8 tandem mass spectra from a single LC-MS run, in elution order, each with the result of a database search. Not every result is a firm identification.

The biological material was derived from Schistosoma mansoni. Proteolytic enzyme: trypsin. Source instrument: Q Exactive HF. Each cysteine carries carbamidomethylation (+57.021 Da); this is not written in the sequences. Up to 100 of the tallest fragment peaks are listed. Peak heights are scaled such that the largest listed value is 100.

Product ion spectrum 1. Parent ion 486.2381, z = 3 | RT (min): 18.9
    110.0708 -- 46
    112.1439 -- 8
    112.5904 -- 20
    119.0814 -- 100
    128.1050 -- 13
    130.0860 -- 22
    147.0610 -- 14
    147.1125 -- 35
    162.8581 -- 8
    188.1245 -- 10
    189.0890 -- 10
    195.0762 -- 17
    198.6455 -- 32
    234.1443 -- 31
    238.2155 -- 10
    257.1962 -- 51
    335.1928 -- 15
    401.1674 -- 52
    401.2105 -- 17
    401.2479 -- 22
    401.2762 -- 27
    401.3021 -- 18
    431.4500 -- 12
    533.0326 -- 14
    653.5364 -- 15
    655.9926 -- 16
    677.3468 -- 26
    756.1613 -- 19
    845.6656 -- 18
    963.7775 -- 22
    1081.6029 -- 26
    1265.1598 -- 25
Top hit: TQGEINHNEVTSK
Certainty: 0.90
Peak identities:
110.0708	imm. H
130.0860	y1-NH3+
147.1125	y1+
234.1443	y2+
335.1928	y3+
677.3468	y6+

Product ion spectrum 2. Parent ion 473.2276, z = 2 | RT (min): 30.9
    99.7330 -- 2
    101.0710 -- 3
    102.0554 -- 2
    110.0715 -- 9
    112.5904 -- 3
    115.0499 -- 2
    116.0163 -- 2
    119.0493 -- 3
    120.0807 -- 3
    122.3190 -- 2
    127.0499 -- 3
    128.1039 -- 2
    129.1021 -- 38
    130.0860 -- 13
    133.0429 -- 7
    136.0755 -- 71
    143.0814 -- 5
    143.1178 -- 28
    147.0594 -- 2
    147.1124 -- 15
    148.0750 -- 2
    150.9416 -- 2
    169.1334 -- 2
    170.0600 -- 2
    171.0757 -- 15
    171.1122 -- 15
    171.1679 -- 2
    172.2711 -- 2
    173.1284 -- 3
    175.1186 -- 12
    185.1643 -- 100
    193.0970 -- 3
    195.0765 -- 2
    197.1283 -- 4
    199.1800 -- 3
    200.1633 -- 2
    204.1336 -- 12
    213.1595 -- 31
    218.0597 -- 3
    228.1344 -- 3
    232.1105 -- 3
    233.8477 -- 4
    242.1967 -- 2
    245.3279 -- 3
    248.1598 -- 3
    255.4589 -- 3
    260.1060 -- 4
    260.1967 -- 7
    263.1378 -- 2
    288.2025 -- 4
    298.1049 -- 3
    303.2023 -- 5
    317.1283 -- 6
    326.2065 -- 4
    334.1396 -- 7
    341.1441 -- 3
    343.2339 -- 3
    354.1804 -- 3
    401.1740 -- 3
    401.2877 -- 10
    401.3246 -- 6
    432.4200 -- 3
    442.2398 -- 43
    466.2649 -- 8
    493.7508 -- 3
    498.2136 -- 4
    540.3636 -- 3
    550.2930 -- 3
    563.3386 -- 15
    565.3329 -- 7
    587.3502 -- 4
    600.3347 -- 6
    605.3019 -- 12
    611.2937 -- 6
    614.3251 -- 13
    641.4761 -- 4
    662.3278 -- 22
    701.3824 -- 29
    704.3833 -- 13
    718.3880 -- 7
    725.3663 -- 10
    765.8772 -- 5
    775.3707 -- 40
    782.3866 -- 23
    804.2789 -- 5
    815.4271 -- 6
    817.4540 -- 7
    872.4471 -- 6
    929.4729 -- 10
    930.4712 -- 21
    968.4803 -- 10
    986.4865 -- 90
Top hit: YGCVYVGK
Certainty: 0.99
Peak identities:
129.1021	y1-H2O+
130.0860	y1-NH3+
133.0429	imm. C(cam)
136.0755	imm. Y
147.1124	y1+
193.0970	a2+
204.1336	y2+
303.2023	y3+
466.2649	y4+
565.3329	y5+
725.3663	y6+
782.3866	y7+

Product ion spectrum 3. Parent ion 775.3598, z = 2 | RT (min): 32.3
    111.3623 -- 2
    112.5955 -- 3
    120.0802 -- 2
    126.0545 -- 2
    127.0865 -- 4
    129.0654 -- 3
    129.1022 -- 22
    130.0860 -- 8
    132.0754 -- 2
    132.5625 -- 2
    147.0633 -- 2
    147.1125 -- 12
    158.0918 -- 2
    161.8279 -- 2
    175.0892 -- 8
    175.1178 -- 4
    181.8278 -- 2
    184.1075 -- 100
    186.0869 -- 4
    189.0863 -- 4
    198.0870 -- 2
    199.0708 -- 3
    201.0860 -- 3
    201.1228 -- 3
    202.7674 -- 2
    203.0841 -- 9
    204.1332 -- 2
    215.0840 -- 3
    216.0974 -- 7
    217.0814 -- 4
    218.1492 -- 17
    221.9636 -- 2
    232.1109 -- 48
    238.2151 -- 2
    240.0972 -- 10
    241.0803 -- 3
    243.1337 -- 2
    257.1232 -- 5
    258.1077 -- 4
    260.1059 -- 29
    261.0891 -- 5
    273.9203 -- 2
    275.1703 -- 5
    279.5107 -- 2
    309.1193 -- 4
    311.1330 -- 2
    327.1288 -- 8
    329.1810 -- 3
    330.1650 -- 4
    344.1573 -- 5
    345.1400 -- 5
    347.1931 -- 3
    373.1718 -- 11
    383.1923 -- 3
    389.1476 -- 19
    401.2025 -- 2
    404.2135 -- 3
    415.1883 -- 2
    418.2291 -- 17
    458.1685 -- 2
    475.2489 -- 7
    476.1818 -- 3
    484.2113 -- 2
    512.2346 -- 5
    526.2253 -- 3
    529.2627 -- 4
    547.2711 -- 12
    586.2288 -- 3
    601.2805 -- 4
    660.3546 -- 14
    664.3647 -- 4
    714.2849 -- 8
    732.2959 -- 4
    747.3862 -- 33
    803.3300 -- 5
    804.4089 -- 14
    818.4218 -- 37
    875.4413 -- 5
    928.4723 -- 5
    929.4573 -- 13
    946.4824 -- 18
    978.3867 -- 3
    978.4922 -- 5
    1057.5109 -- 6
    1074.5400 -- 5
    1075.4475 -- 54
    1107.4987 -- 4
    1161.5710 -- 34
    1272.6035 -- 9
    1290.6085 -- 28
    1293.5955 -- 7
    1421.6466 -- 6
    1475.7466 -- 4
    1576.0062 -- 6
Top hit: QMEAFPCNPQLSK
Certainty: 0.50
Other candidates: QMAEFPCNPQLSK (0.25)
These differ by one swap of neighbours.
Peak identities for the leading candidate:
120.0802	imm. F
129.1022	y1-H2O+
130.0860	y1-NH3+
147.1125	y1+
232.1109	a2+
260.1059	b2+
329.1810	internal QLS
389.1476	b3+
978.3867	b8+
1075.4475	b9+
1161.5710	y10+
1272.6035	y11-H2O+
1290.6085	y11+
1421.6466	y12+

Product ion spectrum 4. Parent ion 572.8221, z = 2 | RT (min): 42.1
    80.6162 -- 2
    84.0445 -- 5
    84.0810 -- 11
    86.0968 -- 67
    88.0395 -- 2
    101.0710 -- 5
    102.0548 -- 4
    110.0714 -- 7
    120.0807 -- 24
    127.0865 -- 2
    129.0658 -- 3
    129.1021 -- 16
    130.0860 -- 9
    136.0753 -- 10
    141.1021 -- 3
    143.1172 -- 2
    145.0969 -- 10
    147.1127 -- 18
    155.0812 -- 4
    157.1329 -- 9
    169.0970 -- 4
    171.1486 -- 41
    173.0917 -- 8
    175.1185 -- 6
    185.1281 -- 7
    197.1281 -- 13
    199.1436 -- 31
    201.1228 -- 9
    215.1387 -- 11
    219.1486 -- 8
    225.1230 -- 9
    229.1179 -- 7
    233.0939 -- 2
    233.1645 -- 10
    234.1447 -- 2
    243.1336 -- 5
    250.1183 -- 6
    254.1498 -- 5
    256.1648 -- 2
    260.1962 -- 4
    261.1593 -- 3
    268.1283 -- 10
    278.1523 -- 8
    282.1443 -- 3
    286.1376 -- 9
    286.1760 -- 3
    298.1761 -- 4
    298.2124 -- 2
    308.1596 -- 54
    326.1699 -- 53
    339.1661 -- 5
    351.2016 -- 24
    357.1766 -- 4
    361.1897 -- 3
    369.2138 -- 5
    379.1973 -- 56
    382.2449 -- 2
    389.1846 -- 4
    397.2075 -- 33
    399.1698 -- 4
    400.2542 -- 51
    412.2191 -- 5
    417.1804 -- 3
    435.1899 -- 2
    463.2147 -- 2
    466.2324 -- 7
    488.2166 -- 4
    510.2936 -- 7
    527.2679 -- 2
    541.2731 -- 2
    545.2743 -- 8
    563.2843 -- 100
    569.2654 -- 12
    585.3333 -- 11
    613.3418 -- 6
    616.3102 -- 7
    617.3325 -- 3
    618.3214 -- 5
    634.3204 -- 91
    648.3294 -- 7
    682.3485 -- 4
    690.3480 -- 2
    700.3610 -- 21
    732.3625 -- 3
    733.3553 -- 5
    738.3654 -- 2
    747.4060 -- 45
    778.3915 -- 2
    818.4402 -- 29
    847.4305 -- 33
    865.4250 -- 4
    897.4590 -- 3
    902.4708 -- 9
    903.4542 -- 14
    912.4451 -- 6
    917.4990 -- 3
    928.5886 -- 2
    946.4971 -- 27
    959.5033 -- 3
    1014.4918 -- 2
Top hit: VVVFDGQPGVK
Certainty: 0.99
Peak identities:
84.0445	imm. Q-NH3
84.0810	imm. K-NH3
88.0395	imm. D
101.0710	imm. Q
120.0807	imm. F
129.1021	y1-H2O+
130.0860	y1-NH3+
147.1127	y1+
171.1486	a2+
199.1436	b2+
254.1498	internal PGV
286.1760	y3-NH3+
298.2124	b3+
382.2449	y4-H2O+
400.2542	y4+
585.3333	y6+
617.3325	b6+
682.3485	y7-H2O+
700.3610	y7+
847.4305	y8+
946.4971	y9+

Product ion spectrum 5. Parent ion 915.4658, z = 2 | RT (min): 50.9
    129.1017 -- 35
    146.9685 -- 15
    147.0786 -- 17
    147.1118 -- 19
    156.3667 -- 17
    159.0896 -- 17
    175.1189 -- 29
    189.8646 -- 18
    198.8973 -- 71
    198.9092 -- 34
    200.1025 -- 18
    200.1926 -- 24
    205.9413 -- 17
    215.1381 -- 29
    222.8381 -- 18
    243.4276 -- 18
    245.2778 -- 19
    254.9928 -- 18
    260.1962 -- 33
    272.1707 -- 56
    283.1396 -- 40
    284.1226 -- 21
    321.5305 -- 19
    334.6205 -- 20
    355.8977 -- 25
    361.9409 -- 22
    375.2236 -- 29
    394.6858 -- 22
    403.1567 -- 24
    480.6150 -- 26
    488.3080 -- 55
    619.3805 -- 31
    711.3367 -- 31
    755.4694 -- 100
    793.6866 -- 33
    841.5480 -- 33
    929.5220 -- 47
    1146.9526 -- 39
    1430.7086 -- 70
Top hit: QATVGDNNTSSPGILDLK
Certainty: 0.90
Peak identities:
129.1017	y1-H2O+
147.1118	y1+
200.1025	b2+
260.1962	y2+
283.1396	b3-H2O+
284.1226	b3-NH3+
375.2236	y3+
488.3080	y4+
755.4694	y7+
929.5220	y9+
1430.7086	y14+

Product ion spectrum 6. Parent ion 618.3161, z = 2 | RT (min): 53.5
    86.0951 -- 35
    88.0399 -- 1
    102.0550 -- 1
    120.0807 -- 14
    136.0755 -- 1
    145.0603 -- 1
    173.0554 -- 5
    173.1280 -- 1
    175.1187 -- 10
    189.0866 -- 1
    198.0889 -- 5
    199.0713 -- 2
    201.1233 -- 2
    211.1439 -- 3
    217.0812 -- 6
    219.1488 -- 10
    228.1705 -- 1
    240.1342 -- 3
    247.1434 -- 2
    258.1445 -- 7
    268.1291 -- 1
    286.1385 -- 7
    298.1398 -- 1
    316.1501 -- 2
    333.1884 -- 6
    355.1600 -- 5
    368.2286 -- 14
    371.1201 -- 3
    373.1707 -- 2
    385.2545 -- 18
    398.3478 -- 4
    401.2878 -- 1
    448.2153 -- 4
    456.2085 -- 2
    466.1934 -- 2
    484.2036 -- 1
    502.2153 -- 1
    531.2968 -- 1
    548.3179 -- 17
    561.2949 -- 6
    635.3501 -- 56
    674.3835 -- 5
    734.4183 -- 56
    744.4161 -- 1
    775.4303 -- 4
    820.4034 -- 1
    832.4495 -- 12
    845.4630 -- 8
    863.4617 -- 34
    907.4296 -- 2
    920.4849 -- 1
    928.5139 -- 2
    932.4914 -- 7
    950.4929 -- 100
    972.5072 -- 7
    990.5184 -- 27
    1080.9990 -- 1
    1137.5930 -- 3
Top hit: DGLSEVSYPLR
Certainty: 0.99
Peak identities:
86.0951	imm. L/I
88.0399	a1+
102.0550	imm. E
136.0755	imm. Y
145.0603	a2+
173.0554	b2+
173.1280	internal LS-CO
175.1187	y1+
189.0866	internal SE-CO
199.0713	internal SE-H2O
201.1233	internal LS
211.1439	internal PL
217.0812	internal SE
258.1445	a3+
268.1291	b3-H2O+
286.1385	b3+
298.1398	internal SEV-H2O
316.1501	internal SEV
355.1600	b4-H2O+
368.2286	y3-NH3+
373.1707	b4+
385.2545	y3+
484.2036	b5-H2O+
502.2153	b5+
531.2968	y4-NH3+
548.3179	y4+
635.3501	y5+
734.4183	y6+
863.4617	y7+
950.4929	y8+

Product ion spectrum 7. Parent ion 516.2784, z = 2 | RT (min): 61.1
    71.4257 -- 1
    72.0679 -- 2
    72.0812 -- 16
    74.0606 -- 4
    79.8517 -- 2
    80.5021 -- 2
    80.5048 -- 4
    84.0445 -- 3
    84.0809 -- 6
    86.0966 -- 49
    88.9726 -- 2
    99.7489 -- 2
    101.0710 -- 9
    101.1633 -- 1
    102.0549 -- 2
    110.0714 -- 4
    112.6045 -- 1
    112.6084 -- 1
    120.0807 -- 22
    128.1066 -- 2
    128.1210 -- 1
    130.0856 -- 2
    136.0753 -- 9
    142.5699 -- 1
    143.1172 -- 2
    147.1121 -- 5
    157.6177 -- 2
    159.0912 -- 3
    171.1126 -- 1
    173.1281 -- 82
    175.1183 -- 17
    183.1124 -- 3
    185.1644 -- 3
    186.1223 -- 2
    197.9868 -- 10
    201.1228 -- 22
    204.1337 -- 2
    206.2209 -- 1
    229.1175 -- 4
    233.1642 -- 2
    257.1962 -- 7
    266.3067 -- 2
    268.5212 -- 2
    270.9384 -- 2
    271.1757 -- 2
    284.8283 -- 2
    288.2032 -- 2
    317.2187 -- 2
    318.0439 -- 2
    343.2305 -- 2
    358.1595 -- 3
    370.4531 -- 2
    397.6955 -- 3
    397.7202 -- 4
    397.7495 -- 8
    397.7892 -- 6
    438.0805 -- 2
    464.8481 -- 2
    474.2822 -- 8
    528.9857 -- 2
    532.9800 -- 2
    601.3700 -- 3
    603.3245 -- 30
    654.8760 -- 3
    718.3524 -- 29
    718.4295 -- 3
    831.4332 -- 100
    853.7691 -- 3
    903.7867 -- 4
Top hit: TVLDEWIR
Certainty: 0.99
Peak identities:
72.0812	imm. V
74.0606	a1+
84.0445	imm. E-H2O
86.0966	imm. L/I
102.0549	imm. E
159.0912	imm. W
173.1281	a2+
175.1183	y1+
183.1124	b2-H2O+
201.1228	b2+
229.1175	internal LD
271.1757	y2-NH3+
288.2032	y2+
358.1595	internal LDE
474.2822	y3+
603.3245	y4+
718.3524	y5+
831.4332	y6+

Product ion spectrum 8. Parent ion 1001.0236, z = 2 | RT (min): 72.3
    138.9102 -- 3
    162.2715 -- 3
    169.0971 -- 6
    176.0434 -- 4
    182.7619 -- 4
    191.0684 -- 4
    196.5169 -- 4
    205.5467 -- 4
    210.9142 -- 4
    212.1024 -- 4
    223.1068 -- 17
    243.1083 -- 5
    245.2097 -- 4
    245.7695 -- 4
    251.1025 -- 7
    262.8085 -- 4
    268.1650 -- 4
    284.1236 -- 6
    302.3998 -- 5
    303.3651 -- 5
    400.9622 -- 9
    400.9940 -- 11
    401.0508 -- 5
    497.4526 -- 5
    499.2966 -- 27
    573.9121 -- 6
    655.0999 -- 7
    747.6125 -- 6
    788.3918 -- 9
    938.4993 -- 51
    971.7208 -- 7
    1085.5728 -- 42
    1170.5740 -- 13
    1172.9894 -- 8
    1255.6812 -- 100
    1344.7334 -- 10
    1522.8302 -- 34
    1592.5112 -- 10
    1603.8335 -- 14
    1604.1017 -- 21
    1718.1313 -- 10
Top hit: SYIDPAVGLFPNEVPLNR
Certainty: 0.90
Peak identities:
169.0971	internal PA
212.1024	internal PN
223.1068	a2+
251.1025	b2+
268.1650	internal PAV
284.1236	internal DPA
499.2966	y4+
938.4993	y8+
1085.5728	y9+
1255.6812	y11+
1522.8302	y14+